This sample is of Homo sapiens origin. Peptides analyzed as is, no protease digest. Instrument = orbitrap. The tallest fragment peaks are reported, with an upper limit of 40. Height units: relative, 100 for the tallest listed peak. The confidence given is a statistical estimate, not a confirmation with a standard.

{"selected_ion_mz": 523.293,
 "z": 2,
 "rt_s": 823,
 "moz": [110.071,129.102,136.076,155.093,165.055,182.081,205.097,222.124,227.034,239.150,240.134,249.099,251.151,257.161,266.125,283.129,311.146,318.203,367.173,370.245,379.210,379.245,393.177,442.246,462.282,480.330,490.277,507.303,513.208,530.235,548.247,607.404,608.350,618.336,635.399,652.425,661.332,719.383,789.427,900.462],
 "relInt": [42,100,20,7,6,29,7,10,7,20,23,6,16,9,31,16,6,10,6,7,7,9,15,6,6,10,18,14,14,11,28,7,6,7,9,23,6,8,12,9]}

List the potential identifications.
KQKIHQTY
Confidence: 99%

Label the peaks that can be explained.
110.071 immonium H | 136.076 immonium Y | 182.081 y1 | 239.150 b2-H2O | 240.134 b2-NH3 | 251.151 internal-IH | 257.161 b2 | 266.125 internal-HQ | 283.129 y2 | 318.203 b5²⁺ | 367.173 internal-HQT | 370.245 internal-QKI | 379.210 internal-IHQ | 379.245 internal-KIH | 393.177 y3-H2O | 480.330 b4-H2O | 507.303 internal-QKIH | 530.235 y4-H2O | 548.247 y4 | 607.404 a5 | 635.399 b5 | 661.332 y5 | 789.427 y6 | 900.462 y7-NH3

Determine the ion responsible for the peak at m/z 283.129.
m/z 283.129: y2, the last 2 residues (TY), charge 1+.

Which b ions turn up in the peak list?
b2 and b5.

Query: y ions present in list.
y1, y2, y4, y5 and y6.

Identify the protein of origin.
Serine/threonine-protein phosphatase 4 regulatory subunit 3A (PPP4R3A, Q6IN85), residues 258 to 265.